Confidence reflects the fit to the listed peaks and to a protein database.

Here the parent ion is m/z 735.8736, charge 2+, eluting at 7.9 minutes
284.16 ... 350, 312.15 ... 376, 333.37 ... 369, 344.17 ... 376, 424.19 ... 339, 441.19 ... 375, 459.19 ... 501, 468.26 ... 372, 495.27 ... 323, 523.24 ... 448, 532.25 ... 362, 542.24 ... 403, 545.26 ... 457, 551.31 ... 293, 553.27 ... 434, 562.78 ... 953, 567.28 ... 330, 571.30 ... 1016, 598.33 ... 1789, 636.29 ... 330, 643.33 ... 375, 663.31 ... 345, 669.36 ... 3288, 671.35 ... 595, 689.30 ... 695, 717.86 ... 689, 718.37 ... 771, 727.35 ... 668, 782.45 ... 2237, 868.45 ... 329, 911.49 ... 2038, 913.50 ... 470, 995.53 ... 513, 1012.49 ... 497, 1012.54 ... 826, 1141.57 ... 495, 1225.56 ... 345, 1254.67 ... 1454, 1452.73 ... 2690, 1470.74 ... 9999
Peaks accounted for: {"598.33": "y5", "669.36": "y6", "782.45": "y7", "911.49": "y8", "1012.54": "y9", "1141.57": "y10", "571.30": "y10^2", "1254.67": "y11", "671.35": "y12^2", "689.30": "b6", "1225.56": "b11", "995.53": "y9-NH3", "562.78": "y10-NH3^2", "312.15": "b3-H2O", "441.19": "b4-H2O", "542.24": "b5-H2O", "1470.74": "precursor"}
Best match: ESLETEIAHSQVK, probability 99%
Mods: none | Elemental formula: C62H103N17O24 | Backbone bonds with an ion: 9 of 12 | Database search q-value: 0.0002 | Source protein: Intraflagellar transport protein 74 homolog (Ift74, Q8BKE9) | Residues: 259-271 | Organism: Mus musculus | Precursor neutral mass: 1469.733 Da | Residues whose order the peaks leave open: H9-Q11, V12-K13

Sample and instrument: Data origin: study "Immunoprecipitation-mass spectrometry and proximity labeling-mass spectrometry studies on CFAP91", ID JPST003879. The origin of the sample is Mus musculus. Experimental condition: method: nanoLC-MS/MS, timsTOF Pro. The protein sample was treated with trypsin for digestion.